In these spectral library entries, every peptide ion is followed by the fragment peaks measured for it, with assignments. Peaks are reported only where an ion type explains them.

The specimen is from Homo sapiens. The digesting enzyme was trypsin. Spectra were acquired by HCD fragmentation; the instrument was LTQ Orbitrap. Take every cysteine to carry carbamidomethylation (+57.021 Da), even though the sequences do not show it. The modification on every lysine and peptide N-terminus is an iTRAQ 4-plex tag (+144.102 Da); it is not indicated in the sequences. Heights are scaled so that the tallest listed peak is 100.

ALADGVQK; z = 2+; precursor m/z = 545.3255
145.109	45	cleaved tag
188.151	9	a1
216.146	12	b1
274.188	5	y1-17
291.215	100	y1
329.230	12	b2
400.266	15	b3
401.263	15	y2-18
402.246	51	y2-17
419.273	15	y2
515.294	55	b4
536.324	6	prec-18(2+)
572.312	12	b5
575.363	62	y4
643.390	8	a6
671.382	10	b6
690.388	23	y5
761.429	20	y6
874.510	9	y7
Est. probability: 99%